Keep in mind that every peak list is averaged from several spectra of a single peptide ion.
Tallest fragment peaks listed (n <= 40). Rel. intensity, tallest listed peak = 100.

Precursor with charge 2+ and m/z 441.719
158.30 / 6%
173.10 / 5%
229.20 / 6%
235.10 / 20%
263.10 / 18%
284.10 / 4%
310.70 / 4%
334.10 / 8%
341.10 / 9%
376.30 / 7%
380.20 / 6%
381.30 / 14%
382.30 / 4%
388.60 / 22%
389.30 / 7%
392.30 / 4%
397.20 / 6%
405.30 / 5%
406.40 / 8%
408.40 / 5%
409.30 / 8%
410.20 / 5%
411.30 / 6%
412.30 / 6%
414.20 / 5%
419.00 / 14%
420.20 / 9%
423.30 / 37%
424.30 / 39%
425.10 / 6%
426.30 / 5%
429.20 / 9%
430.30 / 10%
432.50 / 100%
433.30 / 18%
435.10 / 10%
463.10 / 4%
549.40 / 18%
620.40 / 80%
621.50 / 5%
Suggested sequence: VYAEASSR
Confidence in the match: very high, 99%
Modified residues: none | Matched intensity: 46% | From protein: Phosphoacetylglucosamine mutase 2 (SPAC1296.01c, Q09770) | Protein's organism: Schizosaccharomyces pombe | Residues whose order the peaks leave open: A5-R8
Fragment annotation: 235.10 a2 | 263.10 b2 | 310.70 y6^2 | 334.10 b3 | 392.30 y7^2 | 432.50 prec-18^2 | 463.10 b4 | 549.40 y5 | 620.40 y6 | 621.50 y6 M+1

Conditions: Sample origin: Schizosaccharomyces pombe. Fragmentation = CID. Low-resolution MS/MS; allow 0.5 m/z on fragment masses.